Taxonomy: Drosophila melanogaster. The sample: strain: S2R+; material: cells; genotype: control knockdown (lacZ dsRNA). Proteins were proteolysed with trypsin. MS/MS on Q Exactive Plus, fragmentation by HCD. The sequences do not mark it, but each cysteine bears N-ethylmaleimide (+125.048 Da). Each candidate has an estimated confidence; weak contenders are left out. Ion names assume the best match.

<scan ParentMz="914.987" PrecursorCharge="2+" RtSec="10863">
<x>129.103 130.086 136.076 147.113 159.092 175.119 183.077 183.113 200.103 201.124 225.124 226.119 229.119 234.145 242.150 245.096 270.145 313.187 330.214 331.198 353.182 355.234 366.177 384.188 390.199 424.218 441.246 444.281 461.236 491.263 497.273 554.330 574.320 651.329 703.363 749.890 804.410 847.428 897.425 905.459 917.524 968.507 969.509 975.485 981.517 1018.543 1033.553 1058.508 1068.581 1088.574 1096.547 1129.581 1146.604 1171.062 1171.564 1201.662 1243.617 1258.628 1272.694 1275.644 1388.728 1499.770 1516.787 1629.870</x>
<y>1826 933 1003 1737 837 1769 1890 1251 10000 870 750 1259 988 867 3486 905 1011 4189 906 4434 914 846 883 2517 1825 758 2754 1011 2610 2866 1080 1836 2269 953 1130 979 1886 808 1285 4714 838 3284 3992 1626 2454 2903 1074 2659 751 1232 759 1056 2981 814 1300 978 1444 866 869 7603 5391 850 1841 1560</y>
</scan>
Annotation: 147.113 y1 +K | 390.199 y3 +NE | 461.236 y4 +A | 574.320 y5 +L | 703.363 y6 +E | 804.410 y7 +T | 905.459 y8 +T | 1018.543 y9 +L | 1146.604 y10 +Q | 1275.644 y11 +E | 1388.728 y12 +I | 1516.787 y13 +Q | 1629.870 y14 +L | 200.103 b2 +AQ | 313.187 b3 +L | 441.246 b4 +Q | 554.330 b5 +I | 129.103 y1-H2O | 130.086 y1-NH3 | 1129.581 y10-NH3 | 1258.628 y11-NH3 | 1499.770 y13-NH3 | 749.890 y13-H2O^2 | 183.077 b2-NH3 | 424.218 b4-NH3 | 242.150 internal-QL | 355.234 internal-LQI
Interpretation: AQLQIEQLTTELANEK 0.99
Modified residues: none | Formula: C78H133N21O29 | Calculated mass: 1827.9578 Da | Share of listed intensity explained: 57% | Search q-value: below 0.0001 | Order taken from the database: A1-Q2, N14-E15
Probable co-eluting peptide: LVEDVALLQTIESNQR, charge 2, m/z 914.49; its peaks: 175.119 y1 | 847.428 y7 | 975.485 y8 | 1088.574 y9 | 1201.662 y10 | 1272.694 y11